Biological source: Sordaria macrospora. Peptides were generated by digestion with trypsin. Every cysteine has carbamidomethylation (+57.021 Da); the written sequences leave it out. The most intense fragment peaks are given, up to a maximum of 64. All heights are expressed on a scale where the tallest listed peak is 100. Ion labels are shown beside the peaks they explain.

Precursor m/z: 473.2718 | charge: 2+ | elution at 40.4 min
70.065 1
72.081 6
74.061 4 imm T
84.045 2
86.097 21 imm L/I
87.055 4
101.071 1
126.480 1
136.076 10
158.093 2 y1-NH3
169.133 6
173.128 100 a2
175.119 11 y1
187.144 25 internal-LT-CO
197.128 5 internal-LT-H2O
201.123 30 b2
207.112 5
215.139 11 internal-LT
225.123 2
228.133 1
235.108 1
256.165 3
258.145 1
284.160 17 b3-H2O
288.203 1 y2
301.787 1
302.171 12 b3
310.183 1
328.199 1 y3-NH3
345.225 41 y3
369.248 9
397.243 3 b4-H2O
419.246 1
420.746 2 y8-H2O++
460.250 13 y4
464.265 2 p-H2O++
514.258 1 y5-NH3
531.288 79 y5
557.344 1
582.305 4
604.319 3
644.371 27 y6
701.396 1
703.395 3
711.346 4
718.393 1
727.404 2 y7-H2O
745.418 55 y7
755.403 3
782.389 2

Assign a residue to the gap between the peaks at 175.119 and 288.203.
The residue matching the gap of 113.084 is leucine or isoleucine (L/I), residue mass 113.084.

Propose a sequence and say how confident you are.
  SLTIADGLR	99%

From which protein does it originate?
Tryptophan synthase beta chain-like PALP domain-containing protein (SMACR_03112, A0A8S8ZWL8), residues 277 to 285.

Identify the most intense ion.
m/z 173.128: a2, the first 2 residues (SL), charge 1+, minus CO.

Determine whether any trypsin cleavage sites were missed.
Missed sites: 0.